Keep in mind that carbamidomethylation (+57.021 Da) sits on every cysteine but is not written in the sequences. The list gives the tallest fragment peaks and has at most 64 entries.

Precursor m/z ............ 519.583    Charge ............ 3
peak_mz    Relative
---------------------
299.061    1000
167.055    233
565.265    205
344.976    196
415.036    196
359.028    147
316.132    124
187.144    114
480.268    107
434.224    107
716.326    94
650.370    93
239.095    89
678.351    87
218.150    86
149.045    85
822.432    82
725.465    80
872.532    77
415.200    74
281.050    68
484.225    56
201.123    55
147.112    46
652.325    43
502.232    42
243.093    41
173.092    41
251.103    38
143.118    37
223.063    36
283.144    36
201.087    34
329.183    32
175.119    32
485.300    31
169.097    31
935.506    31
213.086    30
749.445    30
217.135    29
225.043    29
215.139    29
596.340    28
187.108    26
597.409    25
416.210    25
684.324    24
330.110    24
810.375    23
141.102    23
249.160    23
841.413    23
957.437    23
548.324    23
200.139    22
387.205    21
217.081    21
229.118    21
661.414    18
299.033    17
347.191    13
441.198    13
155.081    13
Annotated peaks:
- 141.102: a2
- 147.112: y1
- 169.097: b2
- 200.139: y2-H2O
- 201.123: y2-NH3
- 218.150: y2
- 316.132: b3
- 329.183: y3-H2O
- 347.191: y3
- 387.205: a4
- 415.200: b4
- 416.210: y4-H2O
- 434.224: y4
- 484.225: b5-H2O
- 502.232: b5
- 565.265: y5
- 652.325: b7-CH4SO
- 678.351: y6
- 716.326: b7
- 841.413: y7
Match: PAM[Oxidation]VSVDYLMSEAK, 0.99
Theoretical neutral mass: 1555.7262 Da | Bond coverage: 11 of 13 | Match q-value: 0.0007 | Protein match: Porin (B9G79_16030, A0A1Z3NC01) | Position in protein: 236-249

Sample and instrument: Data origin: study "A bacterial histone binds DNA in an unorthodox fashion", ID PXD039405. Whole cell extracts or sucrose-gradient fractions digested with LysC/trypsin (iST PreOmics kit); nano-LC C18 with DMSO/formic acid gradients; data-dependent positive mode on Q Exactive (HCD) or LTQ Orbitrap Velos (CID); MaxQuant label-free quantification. Experimental condition: organism: Bdellovibrio bacteriovorus; material: cells; extract: whole cell extract; method: Q Exactive, HCD, 120 min gradient. Proteolysis was carried out with trypsin. The peptide ions were fragmented by HCD.